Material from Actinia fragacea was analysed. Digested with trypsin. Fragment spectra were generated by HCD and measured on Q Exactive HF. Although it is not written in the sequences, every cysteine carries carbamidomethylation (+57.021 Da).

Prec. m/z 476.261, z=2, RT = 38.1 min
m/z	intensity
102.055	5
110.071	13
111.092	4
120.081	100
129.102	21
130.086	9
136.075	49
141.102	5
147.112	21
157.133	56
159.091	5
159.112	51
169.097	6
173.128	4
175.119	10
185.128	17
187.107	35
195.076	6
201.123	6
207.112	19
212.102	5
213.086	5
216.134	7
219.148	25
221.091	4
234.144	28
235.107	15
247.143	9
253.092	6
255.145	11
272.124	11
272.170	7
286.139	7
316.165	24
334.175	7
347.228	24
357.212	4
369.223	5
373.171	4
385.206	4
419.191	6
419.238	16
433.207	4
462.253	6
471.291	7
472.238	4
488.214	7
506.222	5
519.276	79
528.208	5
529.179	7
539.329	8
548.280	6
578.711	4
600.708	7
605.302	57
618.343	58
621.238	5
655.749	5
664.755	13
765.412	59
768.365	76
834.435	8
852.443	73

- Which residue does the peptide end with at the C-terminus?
  K = lysine.

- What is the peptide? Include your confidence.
  1. VSFVGDLSK - high

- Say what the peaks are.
  120.081 Imm-F, 519.276 y5, 852.443 y8, 765.412 y7, 618.343 y6, 159.112 a2, 187.107 b2, 234.144 y2, 219.148 int. FV-28, 347.228 y3, 316.165 b3-18, 129.102 y1-18, 147.112 y1, 207.112 int. SF-28, 235.107 int. SF, 272.124 int. VGD, 247.143 int. FV, 130.086 y1-17, 834.435 y8-18, 334.175 b3, 286.139 int. GDL, 216.134 y2-18, 419.191 int. FVGD, 169.097 b2-18, 462.253 y4, 201.123 int. LS, 173.128 int. LS-28, 385.206 int. VGDL, 373.171 int. GDLS